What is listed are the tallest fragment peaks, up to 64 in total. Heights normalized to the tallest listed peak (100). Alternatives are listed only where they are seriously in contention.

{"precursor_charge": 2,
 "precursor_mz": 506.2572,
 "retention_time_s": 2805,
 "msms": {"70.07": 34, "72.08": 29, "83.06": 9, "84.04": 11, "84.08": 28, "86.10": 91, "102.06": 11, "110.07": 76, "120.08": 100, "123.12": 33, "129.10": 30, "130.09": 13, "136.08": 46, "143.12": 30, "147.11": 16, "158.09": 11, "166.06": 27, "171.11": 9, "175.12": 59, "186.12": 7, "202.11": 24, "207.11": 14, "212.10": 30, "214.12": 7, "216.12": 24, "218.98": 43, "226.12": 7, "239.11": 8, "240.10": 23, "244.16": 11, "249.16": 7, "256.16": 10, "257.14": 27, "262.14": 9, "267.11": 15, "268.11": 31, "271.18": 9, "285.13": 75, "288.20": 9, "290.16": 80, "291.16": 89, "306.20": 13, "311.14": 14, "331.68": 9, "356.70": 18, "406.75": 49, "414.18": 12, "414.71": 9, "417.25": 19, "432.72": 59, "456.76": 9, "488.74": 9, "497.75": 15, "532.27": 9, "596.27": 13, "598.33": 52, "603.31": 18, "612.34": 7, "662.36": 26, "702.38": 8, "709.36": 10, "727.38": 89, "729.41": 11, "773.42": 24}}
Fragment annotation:
175.12,y1
288.20,y2
598.33,y4
727.38,y5
432.72,y6++
285.13,b2
414.18,b3
158.09,y1-NH3
271.18,y2-NH3
709.36,y5-H2O
257.14,a2
239.11,internal HE-CO
267.11,internal HE
84.04,imm(E-H2O)
86.10,imm(L/I)
102.06,imm(E)
110.07,imm(H)
120.08,imm(F)
136.08,imm(Y)
Possible identities: {"FHEFYIR": "firm"}
Modified residues: none | Molecular formula: C50H66N12O11 | Theoretical neutral mass: 1010.4974 Da | Mass error: +2.4 ppm | Intensity explained: 45% | Bond coverage: 5 of 6 | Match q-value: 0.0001 | Observed mass: 1010.500 Da | Residues the ladder does not order: F4-Y5

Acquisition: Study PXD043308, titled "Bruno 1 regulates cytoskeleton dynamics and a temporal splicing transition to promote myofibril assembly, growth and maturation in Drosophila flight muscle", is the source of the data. The material is from Drosophila melanogaster. The sample: material: flight muscle. Enzyme: trypsin. The measurements used Q Exactive HF as the mass spectrometer and HCD for fragmentation.